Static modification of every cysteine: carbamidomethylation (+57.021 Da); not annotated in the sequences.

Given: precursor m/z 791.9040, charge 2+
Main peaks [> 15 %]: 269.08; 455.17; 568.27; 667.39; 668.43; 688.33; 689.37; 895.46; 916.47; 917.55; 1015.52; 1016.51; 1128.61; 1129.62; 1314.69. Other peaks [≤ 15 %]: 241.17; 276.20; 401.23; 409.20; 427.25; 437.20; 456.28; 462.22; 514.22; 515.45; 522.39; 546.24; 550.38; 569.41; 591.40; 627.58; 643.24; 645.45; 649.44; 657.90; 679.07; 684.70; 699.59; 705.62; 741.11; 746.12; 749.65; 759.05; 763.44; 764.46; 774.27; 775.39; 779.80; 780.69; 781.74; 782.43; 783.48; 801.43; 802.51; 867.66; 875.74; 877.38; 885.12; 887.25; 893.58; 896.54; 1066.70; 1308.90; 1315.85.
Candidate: (+26)-ELWLVDIPEGEEK
ID confidence: 90%
Mods: an acetaldehyde adduct on the N-terminus
Calculated monoisotopic mass: 1581.7926 Da
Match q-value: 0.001
Protein match: Probable 6-phospho-beta-glucosidase (licH, P46320)
Protein's organism: Bacillus subtilis
Precursor neutral mass: 1581.793 Da
Residues whose order the peaks leave open: E1-L2, P8-E9, G10-E11, E12-K13
Peak assignments:
ion	m/z
a2	241.17
b2	269.08
y2	276.20
y7++	401.23
a3	427.25
b3-H2O	437.20
b3	455.17
b3 isotope	456.28
y4	462.22
b4-H2O	550.38
b4	568.27
b4 isotope	569.41
y11++	657.90
b5	667.39
b5 isotope	668.43
y6	688.33
y6 isotope	689.37
b6-H2O	764.46
b6	782.43
y7	801.43
y7 isotope	802.51
b7-H2O	877.38
b7	895.46
b7 isotope	896.54
y8	916.47
y8 isotope	917.55
y9	1015.52
y9 isotope	1016.51
y10	1128.61
y10 isotope	1129.62
y11	1314.69
y11 isotope	1315.85

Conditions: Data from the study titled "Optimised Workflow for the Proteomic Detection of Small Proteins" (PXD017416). Species: Bacillus subtilis subsp. subtilis str. 168. Sample conditions: strain: 168 trp+; material: cells; extract: trypsin digest; method: LTQ Orbitrap Elite, CID. The proteins had been digested by trypsin. The method of fragmentation was CID. Fragment m/z values are accurate only to about 0.5.